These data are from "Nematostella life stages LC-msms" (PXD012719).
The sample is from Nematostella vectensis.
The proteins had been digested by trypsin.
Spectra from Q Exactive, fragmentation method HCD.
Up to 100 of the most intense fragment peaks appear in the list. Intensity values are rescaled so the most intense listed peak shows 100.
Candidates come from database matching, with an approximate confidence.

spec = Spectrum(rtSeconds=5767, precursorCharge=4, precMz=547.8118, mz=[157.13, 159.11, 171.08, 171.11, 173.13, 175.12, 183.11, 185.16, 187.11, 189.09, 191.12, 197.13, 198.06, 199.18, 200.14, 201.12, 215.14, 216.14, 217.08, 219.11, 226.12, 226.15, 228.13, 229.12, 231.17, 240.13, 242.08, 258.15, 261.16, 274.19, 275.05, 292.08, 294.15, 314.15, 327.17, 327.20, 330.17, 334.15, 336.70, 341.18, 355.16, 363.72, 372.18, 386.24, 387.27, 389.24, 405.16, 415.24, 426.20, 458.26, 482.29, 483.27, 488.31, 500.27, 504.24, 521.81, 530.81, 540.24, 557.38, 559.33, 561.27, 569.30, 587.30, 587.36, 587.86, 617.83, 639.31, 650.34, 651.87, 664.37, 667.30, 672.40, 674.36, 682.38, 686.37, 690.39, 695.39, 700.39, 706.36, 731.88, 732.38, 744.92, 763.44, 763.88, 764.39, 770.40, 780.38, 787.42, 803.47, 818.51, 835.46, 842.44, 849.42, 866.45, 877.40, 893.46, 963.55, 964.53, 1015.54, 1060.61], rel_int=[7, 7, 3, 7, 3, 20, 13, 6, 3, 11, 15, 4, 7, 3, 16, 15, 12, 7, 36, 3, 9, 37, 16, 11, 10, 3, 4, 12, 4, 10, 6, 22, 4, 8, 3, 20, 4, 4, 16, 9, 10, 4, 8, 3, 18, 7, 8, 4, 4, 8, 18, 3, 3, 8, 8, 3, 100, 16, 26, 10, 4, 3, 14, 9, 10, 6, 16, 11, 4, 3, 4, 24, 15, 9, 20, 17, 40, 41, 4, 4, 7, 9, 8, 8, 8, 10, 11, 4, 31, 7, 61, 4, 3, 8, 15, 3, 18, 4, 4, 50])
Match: LSKEELVSEIPKYDGLIVR - 99%
Modifications: none
Molecular formula: C99H166N24O31
Error: +1.4 ppm
Intensity explained: 57%
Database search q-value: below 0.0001
Protein match: D-3-phosphoglycerate dehydrogenase (NEMVEDRAFT_v1g170150, A7SFV8)
Protein's organism: Nematostella vectensis
Observed mass: 2187.218 Da
Order not fixed by the main ion series: L1-S2, K3-E4, G15-L16
Labelled peaks:
* 175.12 = y1 +R
* 274.19 = y2 +V
* 387.27 = y3 +I
* 557.38 = y5 +GL
* 672.40 = y6 +D
* 336.70 = y6(2+)
* 835.46 = y7 +Y
* 963.55 = y8 +K
* 482.29 = y8(2+)
* 1060.61 = y9 +P
* 530.81 = y9(2+)
* 587.36 = y10(2+) +I
* 651.87 = y11(2+) +E
* 695.39 = y12(2+) +S
* 744.92 = y13(2+) +V
* 201.12 = b2 +LS
* 458.26 = b4 +KE
* 587.30 = b5 +E
* 700.39 = b6 +L
* 1015.54 = b9 +VSE
* 521.81 = y9-H2O(2+)
* 183.11 = b2-H2O
* 569.30 = b5-H2O
* 682.38 = b6-H2O
* 173.13 = a2
* 159.11 = int(VS-CO)
* 171.11 = int(GL)
* 187.11 = int(VS)
* 189.09 = int(SE-CO)
* 216.14 = int(SK)
* 217.08 = int(SE)
* 226.15 = int(PK)
* 240.13 = int(KE-H2O)
* 258.15 = int(KE)
* 330.17 = int(SEI)
* 372.18 = int(EEL)
* 500.27 = int(KEEL)
* 504.24 = int(PKYD)
* 561.27 = int(PKYDG)